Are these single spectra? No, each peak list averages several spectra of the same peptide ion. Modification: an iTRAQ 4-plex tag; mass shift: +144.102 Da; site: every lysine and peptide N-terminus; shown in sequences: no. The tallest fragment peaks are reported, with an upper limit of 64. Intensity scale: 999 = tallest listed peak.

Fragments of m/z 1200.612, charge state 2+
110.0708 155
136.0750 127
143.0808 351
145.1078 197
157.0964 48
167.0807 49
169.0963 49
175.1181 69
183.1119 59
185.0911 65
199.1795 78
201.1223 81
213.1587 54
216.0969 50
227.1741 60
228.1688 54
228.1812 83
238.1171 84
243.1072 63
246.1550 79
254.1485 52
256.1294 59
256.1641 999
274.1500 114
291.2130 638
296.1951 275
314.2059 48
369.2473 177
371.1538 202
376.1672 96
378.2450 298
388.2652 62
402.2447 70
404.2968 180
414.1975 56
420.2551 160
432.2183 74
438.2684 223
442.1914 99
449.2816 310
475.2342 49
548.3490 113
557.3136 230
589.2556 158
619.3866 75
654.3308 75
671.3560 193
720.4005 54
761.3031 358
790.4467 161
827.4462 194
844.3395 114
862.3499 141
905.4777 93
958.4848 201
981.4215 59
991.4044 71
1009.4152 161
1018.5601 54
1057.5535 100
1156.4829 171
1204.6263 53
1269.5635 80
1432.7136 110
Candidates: {"EGEEGDTFFILIDGNAVASK": "confident"}
Modified residues: only the fixed ones
Molecular formula: C101[13C]6H166N24[15N]2O36
Calculated mass: 2399.2100 Da
Share of listed intensity explained: 39%
Order not shown by the fragments: G2-E4, G5-D6, G14-N15
Peak labels:
110.0708 155 ?
136.0750 127 ?
143.0808 351 ?
145.1078 197 tag ion
157.0964 48 ?
167.0807 49 ?
169.0963 49 ?
175.1181 69 ?
183.1119 59 ?
185.0911 65 ?
199.1795 78 ?
201.1223 81 ?
213.1587 54 ?
216.0969 50 ?
227.1741 60 ?
228.1688 54 ?
228.1812 83 ?
238.1171 84 ?
243.1072 63 internal GNA
246.1550 79 a1
254.1485 52 ?
256.1294 59 ?
256.1641 999 ?
274.1500 114 b1
291.2130 638 y1
296.1951 275 ?
314.2059 48 ?
369.2473 177 ?
371.1538 202 ?
376.1672 96 ?
378.2450 298 y2
388.2652 62 ?
402.2447 70 ?
404.2968 180 ?
414.1975 56 ?
420.2551 160 ?
432.2183 74 a3
438.2684 223 ?
442.1914 99 ?
449.2816 310 y3
475.2342 49 ?
548.3490 113 y4
557.3136 230 ?
589.2556 158 b4
619.3866 75 y5
654.3308 75 ?
671.3560 193 ?
720.4005 54 ?
761.3031 358 b6
790.4467 161 y7
827.4462 194 ?
844.3395 114 b7-18
862.3499 141 b7
905.4777 93 y8
958.4848 201 ?
981.4215 59 a8
991.4044 71 b8-18
1009.4152 161 b8
1018.5601 54 y9
1057.5535 100 ?
1156.4829 171 b9
1204.6263 53 ?
1269.5635 80 b10
1432.7136 110 ?

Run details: Material from Plasmodium falciparum was analysed. Precursors were fragmented using HCD.